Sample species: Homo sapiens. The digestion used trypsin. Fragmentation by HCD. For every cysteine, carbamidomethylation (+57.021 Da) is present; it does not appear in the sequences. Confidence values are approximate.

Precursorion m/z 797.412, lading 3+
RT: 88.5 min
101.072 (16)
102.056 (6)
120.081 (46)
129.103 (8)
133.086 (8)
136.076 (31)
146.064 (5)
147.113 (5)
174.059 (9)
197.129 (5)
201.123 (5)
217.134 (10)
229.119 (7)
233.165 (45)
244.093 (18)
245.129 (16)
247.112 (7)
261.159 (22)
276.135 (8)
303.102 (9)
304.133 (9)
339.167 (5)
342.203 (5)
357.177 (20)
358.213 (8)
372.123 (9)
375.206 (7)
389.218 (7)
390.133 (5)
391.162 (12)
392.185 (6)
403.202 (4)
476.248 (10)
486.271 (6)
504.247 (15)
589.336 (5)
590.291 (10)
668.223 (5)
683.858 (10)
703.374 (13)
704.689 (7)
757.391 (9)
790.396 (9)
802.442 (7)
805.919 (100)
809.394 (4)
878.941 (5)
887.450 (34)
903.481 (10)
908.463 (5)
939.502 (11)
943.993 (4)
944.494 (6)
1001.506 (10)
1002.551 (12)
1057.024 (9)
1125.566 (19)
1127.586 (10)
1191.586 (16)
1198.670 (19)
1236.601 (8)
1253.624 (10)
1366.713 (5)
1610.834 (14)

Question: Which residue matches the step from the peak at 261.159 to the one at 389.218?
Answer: Between the peaks lies a gap of 128.059, matching glutamine (Q), for which the residue mass is 128.059.

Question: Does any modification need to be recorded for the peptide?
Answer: No, there is none to report.

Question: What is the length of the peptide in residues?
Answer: 20 residues.

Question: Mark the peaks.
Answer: 147.113 (y1 +K) | 476.248 (y4 +SQN) | 590.291 (y5 +N) | 703.374 (y6 +L) | 802.442 (y7 +V) | 939.502 (y8 +H) | 1125.566 (y10 +GE) | 1253.624 (y11 +Q) | 1366.713 (y12 +I) | 683.858 (y12++) | 757.391 (y13++ +F) | 1610.834 (y14 +P) | 805.919 (y14++) | 887.450 (y15++ +Y) | 943.993 (y16++ +L) | 261.159 (b2 +LF) | 389.218 (b3 +Q) | 504.247 (b4 +D) | 1001.506 (b17++) | 129.103 (y1-H2O) | 1236.601 (y11-NH3) | 878.941 (y15-NH3++) | 1057.024 (b18-NH3++) | 233.165 (a2) | 201.123 (internal-DL-CO) | 217.134 (internal-PF-CO) | 229.119 (internal-DL) | 244.093 (internal-QD) | 245.129 (internal-PF) | 276.135 (internal-FQ) | 357.177 (internal-QDL) | 358.213 (internal-PFI) | 391.162 (internal-FQD) | 392.185 (internal-DLY) | 486.271 (internal-PFIQ) | 101.072 (Imm-Q) | 102.056 (Imm-E) | 120.081 (Imm-F) | 136.076 (Imm-Y) | 944.494 (y16++ M+1)

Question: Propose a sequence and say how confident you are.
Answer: {"LFQDLYPFIQGEHVLNSQNK": "99%"}

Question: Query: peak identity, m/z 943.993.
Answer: The peak at m/z 943.993 belongs to y16++, i.e. the last 16 residues (LYPFIQGEHVLNSQNK), charge 2+.

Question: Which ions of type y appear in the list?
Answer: y1, y4, y5, y6, y7, y8, y10, y11, y12, y13, y14, y15 and y16.

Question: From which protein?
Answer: Junctional cadherin 5-associated protein (JCAD, Q9P266), residues 207 to 226.

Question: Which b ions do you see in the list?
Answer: b2, b3, b4 and b17.